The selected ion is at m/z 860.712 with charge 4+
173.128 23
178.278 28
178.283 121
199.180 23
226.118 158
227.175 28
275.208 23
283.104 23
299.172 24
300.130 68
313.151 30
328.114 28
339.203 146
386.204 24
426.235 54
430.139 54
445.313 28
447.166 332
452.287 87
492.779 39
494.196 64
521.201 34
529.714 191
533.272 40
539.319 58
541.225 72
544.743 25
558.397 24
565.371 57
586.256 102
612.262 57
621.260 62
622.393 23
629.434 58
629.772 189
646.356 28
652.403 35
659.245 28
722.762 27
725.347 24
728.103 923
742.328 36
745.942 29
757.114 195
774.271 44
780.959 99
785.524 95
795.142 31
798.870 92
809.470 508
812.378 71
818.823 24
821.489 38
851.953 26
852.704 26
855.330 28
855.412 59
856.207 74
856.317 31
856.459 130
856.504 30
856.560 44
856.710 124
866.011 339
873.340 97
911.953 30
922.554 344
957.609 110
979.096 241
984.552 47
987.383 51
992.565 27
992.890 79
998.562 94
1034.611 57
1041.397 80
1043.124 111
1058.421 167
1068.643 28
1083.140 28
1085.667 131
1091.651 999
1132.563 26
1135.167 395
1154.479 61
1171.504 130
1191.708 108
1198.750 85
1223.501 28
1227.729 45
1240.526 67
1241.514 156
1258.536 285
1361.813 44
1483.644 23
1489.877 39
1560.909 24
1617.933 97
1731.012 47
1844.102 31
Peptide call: GNQM[Oxidation]PDDVNALSPQIIIGAQYIQTAGVALGLKK 0.50 / GNQM[Oxidation]PDDVNALSPQIIIGAQYIQTAGVALGIKK 0.50
Marked peaks for the first candidate:
m/z 199.180: internal-II-CO
m/z 226.118: internal-PQ
m/z 227.175: internal-II
m/z 275.208: y2
m/z 283.104: b3-NH3
m/z 299.172: internal-NAL
m/z 300.130: b3
m/z 313.151: internal-SPQ
m/z 328.114: internal-PDD
m/z 339.203: internal-PQI
m/z 386.204: internal-NALS
m/z 426.235: internal-LSPQ
m/z 430.139: b4-NH3
m/z 445.313: y4
m/z 447.166: b4
m/z 452.287: internal-PQII
m/z 533.272: internal-QYIQ
m/z 541.225: internal-PDDVN
m/z 558.397: y5
m/z 565.371: internal-PQIII
m/z 612.262: internal-PDDVNA
m/z 622.393: internal-PQIIIG
m/z 629.434: y6
m/z 659.245: b6
m/z 728.103: y21^3+
m/z 757.114: y22^3+
m/z 774.271: b7
m/z 780.959: y15^2+
m/z 785.524: y8
m/z 809.470: y16^2+
m/z 855.330: b8-H2O
m/z 856.207: precursor-H2O^4+
m/z 856.317: b8-NH3
m/z 856.459: precursor-NH3^4+
m/z 856.504: y25^3+
m/z 856.560: y9
m/z 856.710: precursor-NH3^4+ 13C
m/z 866.011: y17^2+
m/z 873.340: b8
m/z 922.554: y18^2+
m/z 957.609: y10
m/z 979.096: y19^2+
m/z 987.383: b9
m/z 998.562: y29^3+
m/z 1034.611: y20-NH3^2+
m/z 1041.397: b10-NH3
m/z 1043.124: y20^2+
m/z 1058.421: b10
m/z 1068.643: y11-NH3
m/z 1083.140: y21-NH3^2+
m/z 1085.667: y11
m/z 1091.651: y21^2+
m/z 1135.167: y22^2+
m/z 1154.479: b11-NH3
m/z 1171.504: b11
m/z 1191.708: y23^2+
m/z 1198.750: y12
m/z 1240.526: b12-H2O
m/z 1241.514: b12-NH3
m/z 1258.536: b12
m/z 1361.813: y13
m/z 1483.644: b14
m/z 1489.877: y14
m/z 1560.909: y15
m/z 1617.933: y16
m/z 1731.012: y17
m/z 1844.102: y18

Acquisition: Taxon: Bacillus subtilis subsp. subtilis str. 168. Experimental condition: strain: 168; material: cells, soluble proteome; treatment: in-cell crosslinking with DSSO; extract: crosslinked peptides enriched by cation exchange and size exclusion chromatography. Digestion: trypsin. Instrument for these spectra: Orbitrap Fusion Lumos.